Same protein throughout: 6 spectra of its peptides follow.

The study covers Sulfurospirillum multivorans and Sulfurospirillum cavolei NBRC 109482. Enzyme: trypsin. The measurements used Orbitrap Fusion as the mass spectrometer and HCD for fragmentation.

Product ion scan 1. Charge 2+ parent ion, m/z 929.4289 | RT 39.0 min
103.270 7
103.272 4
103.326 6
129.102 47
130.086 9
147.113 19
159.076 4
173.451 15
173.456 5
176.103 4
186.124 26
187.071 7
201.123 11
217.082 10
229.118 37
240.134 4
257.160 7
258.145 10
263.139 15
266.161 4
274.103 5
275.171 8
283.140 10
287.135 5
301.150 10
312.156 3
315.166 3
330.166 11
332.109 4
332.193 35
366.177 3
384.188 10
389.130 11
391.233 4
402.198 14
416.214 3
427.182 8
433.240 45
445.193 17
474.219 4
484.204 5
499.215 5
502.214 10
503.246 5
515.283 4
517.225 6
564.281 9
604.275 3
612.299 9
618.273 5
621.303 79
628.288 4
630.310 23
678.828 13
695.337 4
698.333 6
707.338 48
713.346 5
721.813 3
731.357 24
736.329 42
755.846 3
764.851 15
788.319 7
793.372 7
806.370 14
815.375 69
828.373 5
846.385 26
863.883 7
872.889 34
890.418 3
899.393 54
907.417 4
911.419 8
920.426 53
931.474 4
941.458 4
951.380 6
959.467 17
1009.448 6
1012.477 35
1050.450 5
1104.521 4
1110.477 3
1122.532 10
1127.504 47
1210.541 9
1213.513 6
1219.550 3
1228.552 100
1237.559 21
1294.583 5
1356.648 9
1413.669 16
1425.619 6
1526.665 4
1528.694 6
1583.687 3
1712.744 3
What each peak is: 147.113 y1, 275.171 y2, 332.193 y3, 433.240 y4, 564.281 y5, 621.303 y6, 736.329 y7, 899.393 y8, 1012.477 y9, 1127.504 y10, 1228.552 y11, 1356.648 y12, 678.828 y12^2, 1413.669 y13, 707.338 y13^2, 1528.694 y14, 764.851 y14^2, 815.375 y15^2, 872.889 y16^2, 229.118 b2, 330.166 b3, 445.193 b4, 502.214 b5, 630.310 b6, 731.357 b7, 846.385 b8, 959.467 b9, 1122.532 b10, 1237.559 b11, 1294.583 b12, 1425.619 b13, 1526.665 b14, 1583.687 b15, 129.102 y1-H2O, 130.086 y1-NH3, 257.160 y2-H2O, 258.145 y2-NH3, 315.166 y3-NH3, 416.214 y4-NH3, 604.275 y6-NH3, 1110.477 y10-NH3, 1210.541 y11-H2O, 698.333 y13-H2O^2, 755.846 y14-H2O^2, 806.370 y15-H2O^2, 863.883 y16-H2O^2, 312.156 b3-H2O, 427.182 b4-H2O, 484.204 b5-H2O, 612.299 b6-H2O, 713.346 b7-H2O, 828.373 b8-H2O, 941.458 b9-H2O, 1104.521 b10-H2O, 1219.550 b11-H2O, 201.123 a2, 474.219 a5, 931.474 a9, 920.426 parent-H2O^2, 159.076 int. TG, 186.124 int. GK, 217.082 int. DT, 274.103 int. TDG, 287.135 int. TGQ, 301.150 int. DGK, 332.109 int. DTD, 389.130 int. DTDG, 402.198 int. TDGK
Rank 1: IDTDGKTDLYDGMTGQK
Match confidence: 99%

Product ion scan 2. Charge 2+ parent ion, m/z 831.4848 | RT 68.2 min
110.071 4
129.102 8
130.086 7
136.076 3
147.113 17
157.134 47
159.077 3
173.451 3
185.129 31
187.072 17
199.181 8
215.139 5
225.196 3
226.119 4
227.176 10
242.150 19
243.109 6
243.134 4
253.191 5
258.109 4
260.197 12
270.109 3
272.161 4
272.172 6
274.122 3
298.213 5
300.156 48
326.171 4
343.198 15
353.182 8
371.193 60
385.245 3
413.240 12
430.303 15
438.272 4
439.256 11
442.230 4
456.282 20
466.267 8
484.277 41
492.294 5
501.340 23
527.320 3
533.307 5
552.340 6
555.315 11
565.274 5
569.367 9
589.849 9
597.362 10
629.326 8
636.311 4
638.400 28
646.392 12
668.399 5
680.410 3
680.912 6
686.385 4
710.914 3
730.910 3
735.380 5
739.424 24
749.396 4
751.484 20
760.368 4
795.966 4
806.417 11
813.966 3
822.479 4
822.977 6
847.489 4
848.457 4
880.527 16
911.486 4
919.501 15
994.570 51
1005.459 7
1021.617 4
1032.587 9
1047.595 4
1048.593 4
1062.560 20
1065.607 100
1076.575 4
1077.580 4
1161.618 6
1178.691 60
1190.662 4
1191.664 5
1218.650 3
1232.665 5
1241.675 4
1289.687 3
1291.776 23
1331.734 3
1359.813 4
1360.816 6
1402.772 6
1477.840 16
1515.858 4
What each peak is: 147.113 y1, 260.197 y2, 430.303 y4, 501.340 y5, 638.400 y6, 751.484 y7, 880.527 y8, 994.570 y9, 1065.607 y10, 533.307 y10^2, 1178.691 y11, 589.849 y11^2, 1291.776 y12, 646.392 y12^2, 710.914 y13^2, 1477.840 y14, 739.424 y14^2, 795.966 y15^2, 185.129 b2, 242.150 b3, 371.193 b4, 484.277 b5, 597.362 b6, 668.399 b7, 911.486 b9, 1161.618 b11, 1232.665 b12, 1289.687 b13, 1402.772 b14, 1515.858 b15, 129.102 y1-H2O, 130.086 y1-NH3, 1047.595 y10-H2O, 730.910 y14-NH3^2, 353.182 b4-H2O, 466.267 b5-H2O, 157.134 a2, 343.198 a4, 456.282 a5, 569.367 a6, 822.479 parent-H2O^2, 822.977 parent-NH3^2, 159.077 int. GE-CO, 187.072 int. GE, 199.181 int. LL-CO, 215.139 int. EL-CO, 227.176 int. LL, 243.134 int. EL, 298.213 int. LLA, 300.156 int. IGE, 413.240 int. IGEL, 110.071 Imm-H, 1048.593 y10-H2O M+1
Rank 1: AIGELLANELHAGLIK
Match confidence: 99%

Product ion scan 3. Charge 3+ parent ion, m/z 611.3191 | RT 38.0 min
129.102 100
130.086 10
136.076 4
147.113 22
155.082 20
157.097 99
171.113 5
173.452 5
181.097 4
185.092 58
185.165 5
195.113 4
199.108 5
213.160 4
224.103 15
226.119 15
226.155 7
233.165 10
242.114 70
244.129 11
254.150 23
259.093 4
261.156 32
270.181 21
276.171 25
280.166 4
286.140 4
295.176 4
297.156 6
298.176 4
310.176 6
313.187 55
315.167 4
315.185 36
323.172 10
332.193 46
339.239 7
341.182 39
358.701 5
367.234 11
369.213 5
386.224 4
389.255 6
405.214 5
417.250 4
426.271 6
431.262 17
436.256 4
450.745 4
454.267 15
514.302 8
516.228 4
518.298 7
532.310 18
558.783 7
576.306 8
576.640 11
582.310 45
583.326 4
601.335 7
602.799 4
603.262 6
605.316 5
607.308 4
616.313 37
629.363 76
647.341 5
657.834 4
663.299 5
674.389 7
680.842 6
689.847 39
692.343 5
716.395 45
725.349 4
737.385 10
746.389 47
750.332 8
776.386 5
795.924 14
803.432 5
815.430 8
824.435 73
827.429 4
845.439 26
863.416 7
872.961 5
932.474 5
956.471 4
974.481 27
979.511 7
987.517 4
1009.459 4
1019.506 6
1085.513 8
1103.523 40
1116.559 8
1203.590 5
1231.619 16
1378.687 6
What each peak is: 147.113 y1, 261.156 y2, 332.193 y3, 431.262 y4, 532.310 y5, 629.363 y6, 315.185 y6^2, 716.395 y7, 358.701 y7^2, 845.439 y8, 974.481 y9, 1103.523 y10, 1231.619 y11, 616.313 y11^2, 1378.687 y12, 689.847 y12^2, 746.389 y13^2, 795.924 y14^2, 824.435 y15^2, 872.961 y16^2, 582.310 y16^3, 185.092 b2, 242.114 b3, 341.182 b4, 454.267 b5, 601.335 b6, 987.517 b9, 1116.559 b10, 558.783 b10^2, 1203.590 b11, 129.102 y1-H2O, 130.086 y1-NH3, 244.129 y2-NH3, 315.167 y3-NH3, 514.302 y5-H2O, 827.429 y8-H2O, 956.471 y9-H2O, 1085.513 y10-H2O, 607.308 y11-H2O^2, 680.842 y12-H2O^2, 737.385 y13-H2O^2, 815.430 y15-H2O^2, 224.103 b3-H2O, 323.172 b4-H2O, 436.256 b5-H2O, 583.326 b6-H2O, 692.343 b13-H2O^2, 157.097 a2, 313.187 a4, 426.271 a5, 605.316 parent-H2O^3, 155.082 int. PG, 171.113 int. VA, 181.097 int. PT-H2O, 185.165 int. VI-CO, 199.108 int. PT, 213.160 int. VI, 254.150 int. PGV, 259.093 int. EE, 270.181 int. GVI, 276.171 int. FK, 280.166 int. PTV-H2O, 286.140 int. SPT, 298.176 int. PTV, 367.234 int. PGVI, 369.213 int. PTVA, 389.255 int. IFK, 405.214 int. FKE, 417.250 int. GVIF, 516.228 int. KEEE, 518.298 int. IFKE
Rank 1: SPGVIFKEEESPTVANK
Match confidence: 99%

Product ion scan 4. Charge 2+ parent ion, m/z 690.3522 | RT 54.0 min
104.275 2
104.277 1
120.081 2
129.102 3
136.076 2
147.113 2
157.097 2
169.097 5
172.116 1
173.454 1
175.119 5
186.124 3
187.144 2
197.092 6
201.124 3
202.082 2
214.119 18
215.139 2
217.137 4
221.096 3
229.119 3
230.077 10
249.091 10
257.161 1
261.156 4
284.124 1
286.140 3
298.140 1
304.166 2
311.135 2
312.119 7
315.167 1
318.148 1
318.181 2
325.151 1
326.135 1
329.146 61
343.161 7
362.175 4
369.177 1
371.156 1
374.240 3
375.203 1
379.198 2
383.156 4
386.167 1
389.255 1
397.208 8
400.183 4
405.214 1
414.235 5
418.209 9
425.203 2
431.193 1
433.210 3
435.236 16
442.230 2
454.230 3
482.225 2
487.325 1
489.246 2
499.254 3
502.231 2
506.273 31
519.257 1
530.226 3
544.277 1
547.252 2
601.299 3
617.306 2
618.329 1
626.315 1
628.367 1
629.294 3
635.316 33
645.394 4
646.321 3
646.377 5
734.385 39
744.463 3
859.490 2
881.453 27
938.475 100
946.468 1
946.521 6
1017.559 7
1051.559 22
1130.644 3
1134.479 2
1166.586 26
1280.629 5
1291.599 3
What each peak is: 175.119 y1, 435.236 y3, 506.273 y4, 635.316 y5, 734.385 y6, 881.453 y7, 938.475 y8, 1051.559 y9, 1166.586 y10, 1280.629 y11, 214.119 b2, 329.146 b3, 442.230 b4, 499.254 b5, 646.321 b6, 418.209 y3-NH3, 489.246 y4-NH3, 617.306 y5-H2O, 197.092 b2-NH3, 311.135 b3-H2O, 312.119 b3-NH3, 425.203 b4-NH3, 482.225 b5-NH3, 629.294 b6-NH3, 186.124 a2, 414.235 a4, 618.329 a6, 169.097 int. AP, 201.124 int. DL-CO, 202.082 int. ND-CO, 229.119 int. DL, 230.077 int. ND, 286.140 int. DLG, 298.140 int. EAP, 304.166 int. GFV, 318.181 int. LGF, 343.161 int. NDL, 397.208 int. VEAP, 400.183 int. NDLG, 433.210 int. DLGF, 120.081 Imm-F, 136.076 Imm-Y
Rank 1: VNDLGFVEAPYR
Match confidence: 99%

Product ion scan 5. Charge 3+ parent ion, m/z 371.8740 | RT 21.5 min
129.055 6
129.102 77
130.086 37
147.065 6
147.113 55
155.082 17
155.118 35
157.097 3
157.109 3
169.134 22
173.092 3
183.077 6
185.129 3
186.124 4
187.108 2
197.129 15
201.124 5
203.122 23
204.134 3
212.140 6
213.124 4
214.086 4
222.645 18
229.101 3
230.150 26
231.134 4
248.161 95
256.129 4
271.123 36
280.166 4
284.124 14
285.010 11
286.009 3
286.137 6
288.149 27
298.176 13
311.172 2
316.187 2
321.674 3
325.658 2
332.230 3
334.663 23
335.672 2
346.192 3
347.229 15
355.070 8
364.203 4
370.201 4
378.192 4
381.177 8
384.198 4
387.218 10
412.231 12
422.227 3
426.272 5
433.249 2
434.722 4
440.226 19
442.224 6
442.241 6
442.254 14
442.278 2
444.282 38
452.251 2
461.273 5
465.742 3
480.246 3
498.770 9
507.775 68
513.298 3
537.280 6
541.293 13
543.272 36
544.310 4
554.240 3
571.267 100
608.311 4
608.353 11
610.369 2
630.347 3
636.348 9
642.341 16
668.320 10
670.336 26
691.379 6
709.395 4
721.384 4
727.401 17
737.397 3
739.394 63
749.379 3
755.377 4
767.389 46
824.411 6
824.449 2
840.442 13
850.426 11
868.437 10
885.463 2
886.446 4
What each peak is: 147.113 y1, 248.161 y2, 347.229 y3, 444.282 y4, 222.645 y4^2, 630.347 y6, 727.401 y7, 364.203 y7^2, 442.254 y8^2, 507.775 y9^2, 387.218 b3, 541.293 b5, 670.336 b6, 335.672 b6^2, 767.389 b7, 384.198 b7^2, 129.102 y1-H2O, 130.086 y1-NH3, 230.150 y2-H2O, 231.134 y2-NH3, 426.272 y4-H2O, 709.395 y7-H2O, 433.249 y8-H2O^2, 498.770 y9-H2O^2, 749.379 b7-H2O, 203.122 a2, 513.298 a5, 642.341 a6, 739.394 a7, 155.082 int. PG, 169.134 int. PV-CO, 197.129 int. PV, 201.124 int. VT, 280.166 int. PVT-H2O, 284.124 int. PGE, 288.149 int. MR, 298.176 int. PVT, 381.177 int. PGEP, 440.226 int. RPGE, 442.224 int. MRPG, 480.246 int. PGEPV
Rank 1: VMRPGEPVTK
Match confidence: 99%

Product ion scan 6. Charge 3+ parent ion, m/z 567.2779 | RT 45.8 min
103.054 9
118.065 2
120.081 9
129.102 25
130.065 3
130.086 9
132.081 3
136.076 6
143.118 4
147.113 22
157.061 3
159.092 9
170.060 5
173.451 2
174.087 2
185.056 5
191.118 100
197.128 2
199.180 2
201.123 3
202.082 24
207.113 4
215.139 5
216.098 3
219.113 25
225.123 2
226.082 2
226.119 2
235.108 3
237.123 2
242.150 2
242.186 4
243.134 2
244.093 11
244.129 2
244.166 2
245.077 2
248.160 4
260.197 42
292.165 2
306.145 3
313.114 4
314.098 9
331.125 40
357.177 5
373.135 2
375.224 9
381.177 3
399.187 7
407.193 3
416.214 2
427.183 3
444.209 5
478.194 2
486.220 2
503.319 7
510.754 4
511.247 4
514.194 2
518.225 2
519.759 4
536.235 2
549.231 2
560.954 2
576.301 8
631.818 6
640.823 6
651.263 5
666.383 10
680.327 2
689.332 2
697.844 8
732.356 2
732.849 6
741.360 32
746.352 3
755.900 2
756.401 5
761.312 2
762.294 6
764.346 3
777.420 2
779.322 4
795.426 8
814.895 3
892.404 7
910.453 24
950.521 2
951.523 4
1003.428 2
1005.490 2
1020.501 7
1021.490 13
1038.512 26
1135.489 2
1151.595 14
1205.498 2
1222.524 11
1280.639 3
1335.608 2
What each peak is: 147.113 y1, 260.197 y2, 375.224 y3, 503.319 y4, 666.383 y5, 795.426 y6, 910.453 y7, 1038.512 y8, 519.759 y8^2, 1151.595 y9, 576.301 y9^2, 1280.639 y10, 640.823 y10^2, 697.844 y11^2, 741.360 y12^2, 814.895 y13^2, 219.113 b2, 306.145 b3, 549.231 b5, 129.102 y1-H2O, 130.086 y1-NH3, 242.186 y2-H2O, 777.420 y6-H2O, 1020.501 y8-H2O, 1021.490 y8-NH3, 510.754 y8-H2O^2, 511.247 y8-NH3^2, 631.818 y10-H2O^2, 689.332 y11-NH3^2, 732.356 y12-H2O^2, 732.849 y12-NH3^2, 191.118 a2, 174.087 int. SN-CO, 202.082 int. SN, 207.113 int. FS-CO, 215.139 int. EI-CO, 216.098 int. NE-CO, 225.123 int. EI-H2O, 226.082 int. NE-H2O, 235.108 int. FS, 242.150 int. IQ, 243.134 int. EI, 244.093 int. NE, 244.129 int. KD, 245.077 int. DE, 292.165 int. YK, 313.114 int. SNE-H2O, 331.125 int. SNE, 357.177 int. NEI, 373.135 int. QDE, 407.193 int. YKD, 444.209 int. SNEI, 478.194 int. FSNE, 486.220 int. EIQD, 536.235 int. DEYK, 120.081 Imm-F, 136.076 Imm-Y
Rank 1: AFSNEIQDEYKDLK
Match confidence: 99%

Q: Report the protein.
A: DNA-directed RNA polymerase subunit beta (rpoB, A0AA86AJL6, Sulfurospirillum multivorans).

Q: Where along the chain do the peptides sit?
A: SPGVIFKEEESPTVANK (156-172), VMRPGEPVTK (384-393), AIGELLANELHAGLIK (470-485), VNDLGFVEAPYR (598-609), AFSNEIQDEYKDLK (1033-1046), IDTDGKTDLYDGMTGQK (1237-1253).

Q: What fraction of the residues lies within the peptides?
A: 86 of 1385 amino acid residues (6%).